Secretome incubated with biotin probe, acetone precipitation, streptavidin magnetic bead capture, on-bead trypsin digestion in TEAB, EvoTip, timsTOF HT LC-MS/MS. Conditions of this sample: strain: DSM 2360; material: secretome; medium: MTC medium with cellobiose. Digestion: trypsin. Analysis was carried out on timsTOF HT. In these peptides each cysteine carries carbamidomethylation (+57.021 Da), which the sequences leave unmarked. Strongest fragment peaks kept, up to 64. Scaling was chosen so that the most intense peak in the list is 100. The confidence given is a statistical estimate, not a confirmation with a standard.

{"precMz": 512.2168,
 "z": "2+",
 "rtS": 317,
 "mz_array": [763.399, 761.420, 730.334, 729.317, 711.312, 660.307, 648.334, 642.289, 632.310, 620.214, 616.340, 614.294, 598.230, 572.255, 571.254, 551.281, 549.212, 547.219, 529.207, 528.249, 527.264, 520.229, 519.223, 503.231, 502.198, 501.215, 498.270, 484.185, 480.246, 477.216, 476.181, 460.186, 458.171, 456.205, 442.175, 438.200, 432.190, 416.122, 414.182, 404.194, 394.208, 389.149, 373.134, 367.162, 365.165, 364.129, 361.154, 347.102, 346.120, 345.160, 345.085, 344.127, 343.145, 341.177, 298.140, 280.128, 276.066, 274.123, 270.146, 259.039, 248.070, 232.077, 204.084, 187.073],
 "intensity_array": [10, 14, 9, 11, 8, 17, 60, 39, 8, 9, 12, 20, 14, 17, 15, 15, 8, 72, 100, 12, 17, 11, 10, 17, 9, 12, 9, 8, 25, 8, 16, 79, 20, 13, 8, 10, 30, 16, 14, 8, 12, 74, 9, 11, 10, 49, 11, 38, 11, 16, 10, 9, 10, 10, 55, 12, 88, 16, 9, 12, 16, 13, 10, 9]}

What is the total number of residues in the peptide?
It has 9 residues.

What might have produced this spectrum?
DCIASICAN
Estimated confidence: 98%

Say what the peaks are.
| m/z | ion |
|---|---|
| 529.207 | b5-H2O |
| 276.066 | b2 |
| 460.186 | b4 |
| 389.149 | b3 |
| 547.219 | b5 |
| 364.129 | y3 |
| 642.289 | b6-H2O |
| 347.102 | y3-NH3 |
| 432.190 | a4 |
| 660.307 | b6 |
| 345.160 | internal CIA |
| 248.070 | a2 |
| 274.123 | internal CI |
| 232.077 | internal CA |
| 361.154 | a3 |
| 346.120 | y3-H2O |
| 519.223 | a5 |
| 187.073 | y2-NH3 |
| 442.175 | b4-H2O |
| 477.216 | y4 |
| 632.310 | a6 |

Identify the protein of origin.
Beta-xylanase (Cthe_0912, A3DDW7), residues 405 to 413.